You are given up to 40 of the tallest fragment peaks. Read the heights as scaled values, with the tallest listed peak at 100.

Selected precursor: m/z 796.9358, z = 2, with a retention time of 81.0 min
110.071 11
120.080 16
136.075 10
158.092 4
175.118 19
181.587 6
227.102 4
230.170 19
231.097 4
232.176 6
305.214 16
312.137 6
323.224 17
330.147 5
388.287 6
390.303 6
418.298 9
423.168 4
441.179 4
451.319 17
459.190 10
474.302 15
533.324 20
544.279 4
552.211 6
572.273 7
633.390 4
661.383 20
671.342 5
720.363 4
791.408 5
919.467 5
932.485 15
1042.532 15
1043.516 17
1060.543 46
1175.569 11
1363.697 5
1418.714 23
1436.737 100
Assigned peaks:
  175.118 y1
  474.302 y4
  932.485 y8
  1060.543 y9
  1175.569 y10
  418.298 b1
  533.324 b2
  661.383 b3
  158.092 y1-NH3
  1042.532 y9-H2O
  1043.516 y9-NH3
  390.303 a1
  633.390 a3
  312.137 int. PMT-H2O
  330.147 int. PMT
  459.190 int. PMTE
  572.273 int. PMTEI
  671.342 int. PMTEIV
  305.214 cleaved tag
Ranking:
1. (+304.21)-LDQPMTEIVSR | 0.99
Mods: a TMTpro tag on the N-terminus
Precursor mass error: +0.4 ppm
Matched intensity: 47%
Backbone bonds with an ion: 5 of 10
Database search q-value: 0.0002
Protein match: Ubiquitin-like modifier-activating enzyme 1 (Uba1, Q02053)
Position in protein: 1011-1021
Protein's organism: Mus musculus
Order not shown by the fragments: P4-E7, I8-S10

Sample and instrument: Organism(s): Mus musculus. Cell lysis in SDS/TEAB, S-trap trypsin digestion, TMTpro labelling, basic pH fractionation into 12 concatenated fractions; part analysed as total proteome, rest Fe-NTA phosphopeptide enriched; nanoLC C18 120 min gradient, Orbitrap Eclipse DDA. Experimental condition: material: chondrocytes; extract: total protein (unenriched); fraction: 01. The proteins underwent trypsin digestion.